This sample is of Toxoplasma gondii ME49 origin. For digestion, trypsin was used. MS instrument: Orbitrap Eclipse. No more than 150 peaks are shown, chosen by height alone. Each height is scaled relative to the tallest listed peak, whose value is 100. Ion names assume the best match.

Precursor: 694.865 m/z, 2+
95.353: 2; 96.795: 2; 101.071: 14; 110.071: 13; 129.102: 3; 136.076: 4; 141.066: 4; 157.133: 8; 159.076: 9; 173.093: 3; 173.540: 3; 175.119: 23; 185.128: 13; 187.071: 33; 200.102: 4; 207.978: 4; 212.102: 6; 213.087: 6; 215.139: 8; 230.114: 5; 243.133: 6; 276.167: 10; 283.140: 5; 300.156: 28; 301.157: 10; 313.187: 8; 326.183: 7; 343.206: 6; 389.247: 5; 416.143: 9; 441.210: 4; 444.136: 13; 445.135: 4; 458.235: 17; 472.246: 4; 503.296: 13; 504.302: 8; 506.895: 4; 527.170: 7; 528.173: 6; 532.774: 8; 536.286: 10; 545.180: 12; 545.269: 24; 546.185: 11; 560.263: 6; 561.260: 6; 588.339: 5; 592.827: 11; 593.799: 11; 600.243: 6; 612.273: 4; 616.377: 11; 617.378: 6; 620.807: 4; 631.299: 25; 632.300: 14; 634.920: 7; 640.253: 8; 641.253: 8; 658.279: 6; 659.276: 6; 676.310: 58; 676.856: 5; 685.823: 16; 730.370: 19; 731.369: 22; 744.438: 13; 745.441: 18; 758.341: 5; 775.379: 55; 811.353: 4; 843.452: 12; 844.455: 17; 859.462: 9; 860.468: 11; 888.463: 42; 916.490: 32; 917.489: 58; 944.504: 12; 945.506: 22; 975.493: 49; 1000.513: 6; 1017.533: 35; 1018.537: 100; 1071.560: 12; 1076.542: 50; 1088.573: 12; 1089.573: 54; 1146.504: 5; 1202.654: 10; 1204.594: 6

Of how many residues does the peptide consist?
13 amino acid residues.

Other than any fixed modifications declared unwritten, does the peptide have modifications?
No modification to report.

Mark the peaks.
676.31 -> y6, 775.38 -> y7, 1076.54 -> y10, 975.49 -> y9, 888.46 -> y8, 545.27 -> y5, 175.12 -> y1, 844.46 -> b8, 458.24 -> y4, 101.07 -> immonium Q, 185.13 -> b2, 593.80 -> y11-H2O++, 313.19 -> b3, 157.13 -> a2, 659.28 -> y6-NH3, 1204.59 -> y11, 758.34 -> y7-NH3, 441.21 -> y4-NH3

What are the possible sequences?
{"LAQTSLVMSPADR": 0.99}
Looks chimeric with: GELATGDQLNITR/2 at m/z 694.36, with 187.07 -> b2, 276.17 -> y2, 300.16 -> b3, 503.30 -> y4, 616.38 -> y5, 744.44 -> y6, 859.46 -> y7, 916.49 -> y8, 1017.53 -> y9, 1088.57 -> y10